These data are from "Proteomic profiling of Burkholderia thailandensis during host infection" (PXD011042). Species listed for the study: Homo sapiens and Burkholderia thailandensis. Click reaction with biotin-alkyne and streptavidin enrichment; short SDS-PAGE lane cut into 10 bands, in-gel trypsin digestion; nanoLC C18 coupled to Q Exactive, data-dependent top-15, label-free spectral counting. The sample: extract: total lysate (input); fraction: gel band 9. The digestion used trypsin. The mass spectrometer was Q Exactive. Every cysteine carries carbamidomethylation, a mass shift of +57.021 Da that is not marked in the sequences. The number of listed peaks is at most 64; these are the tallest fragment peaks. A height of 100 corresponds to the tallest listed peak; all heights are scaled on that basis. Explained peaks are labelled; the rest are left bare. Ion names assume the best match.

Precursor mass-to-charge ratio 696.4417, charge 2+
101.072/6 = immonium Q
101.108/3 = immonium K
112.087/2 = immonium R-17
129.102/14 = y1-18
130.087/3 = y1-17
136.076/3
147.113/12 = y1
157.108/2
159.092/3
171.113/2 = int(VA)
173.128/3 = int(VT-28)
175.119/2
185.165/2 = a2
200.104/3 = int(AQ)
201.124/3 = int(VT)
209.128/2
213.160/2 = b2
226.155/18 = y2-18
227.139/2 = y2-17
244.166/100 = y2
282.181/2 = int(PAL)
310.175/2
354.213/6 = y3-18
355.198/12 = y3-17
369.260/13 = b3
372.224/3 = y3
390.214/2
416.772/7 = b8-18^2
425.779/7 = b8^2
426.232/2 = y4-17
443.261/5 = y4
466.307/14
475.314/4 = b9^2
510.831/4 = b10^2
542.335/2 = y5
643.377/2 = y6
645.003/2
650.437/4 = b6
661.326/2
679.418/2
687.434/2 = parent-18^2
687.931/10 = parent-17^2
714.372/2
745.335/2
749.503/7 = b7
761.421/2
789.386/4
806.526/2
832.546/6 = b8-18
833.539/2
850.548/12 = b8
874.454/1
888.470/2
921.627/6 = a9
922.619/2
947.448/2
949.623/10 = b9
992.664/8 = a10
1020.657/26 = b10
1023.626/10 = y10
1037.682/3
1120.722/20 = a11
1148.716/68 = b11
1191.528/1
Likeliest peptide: VLRPALVTVAQPK (99%)
Modifications: none
Chemical formula: C64H114N18O16
Calculated monoisotopic mass: 1390.8660 Da
Mass error: +2.0 ppm
Bonds covered: 9 of 12
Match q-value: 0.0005
Measured neutral mass: 1390.869 Da